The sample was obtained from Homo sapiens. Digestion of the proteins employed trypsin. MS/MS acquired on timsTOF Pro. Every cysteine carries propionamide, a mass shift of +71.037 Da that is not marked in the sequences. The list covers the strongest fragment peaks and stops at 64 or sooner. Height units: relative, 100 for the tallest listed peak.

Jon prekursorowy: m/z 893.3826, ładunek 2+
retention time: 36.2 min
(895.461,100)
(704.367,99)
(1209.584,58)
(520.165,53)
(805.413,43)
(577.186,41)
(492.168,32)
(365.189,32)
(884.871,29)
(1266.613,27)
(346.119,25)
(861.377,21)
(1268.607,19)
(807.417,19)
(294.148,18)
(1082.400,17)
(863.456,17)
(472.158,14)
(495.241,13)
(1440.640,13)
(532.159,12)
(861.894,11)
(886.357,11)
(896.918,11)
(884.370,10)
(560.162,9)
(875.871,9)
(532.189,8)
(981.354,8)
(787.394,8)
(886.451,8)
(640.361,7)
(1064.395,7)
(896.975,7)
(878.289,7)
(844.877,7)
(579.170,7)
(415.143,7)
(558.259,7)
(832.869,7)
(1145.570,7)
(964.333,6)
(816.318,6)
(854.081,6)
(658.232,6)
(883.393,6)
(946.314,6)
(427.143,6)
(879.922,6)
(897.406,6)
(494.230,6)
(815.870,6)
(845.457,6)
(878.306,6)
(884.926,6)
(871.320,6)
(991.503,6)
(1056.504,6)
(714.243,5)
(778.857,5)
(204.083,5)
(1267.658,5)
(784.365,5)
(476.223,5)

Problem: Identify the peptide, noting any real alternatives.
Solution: CGNCGPGYSTPLEAM[Oxidation]K
Probability: 0.99

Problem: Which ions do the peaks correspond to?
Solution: 204.083 -> a2 | 294.148 -> y2 | 346.119 -> b3 | 365.189 -> y3 | 476.223 -> y4-H2O | 492.168 -> a4 | 494.230 -> y4 | 520.165 -> b4 | 558.259 -> internal-PLEAM[Oxidation] | 560.162 -> b5-NH3 | 577.186 -> b5 | 704.367 -> y6 | 714.243 -> b7-NH3 | 787.394 -> y7-H2O | 805.413 -> y7 | 884.370 -> precursor-H2O^2 | 884.871 -> precursor-NH3^2 | 964.333 -> b9-NH3 | 981.354 -> b9 | 1064.395 -> b10-H2O | 1082.400 -> b10 | 1209.584 -> y11 | 1266.613 -> y12 | 1440.640 -> y13

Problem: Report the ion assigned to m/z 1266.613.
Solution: mz=1266.613; ion=y12; description=the last 12 residues (GPGYSTPLEAMK), charge 1+

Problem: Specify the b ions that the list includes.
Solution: b3, b4, b5, b9 and b10.

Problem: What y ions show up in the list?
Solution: y2, y3, y4, y6, y7, y11, y12 and y13.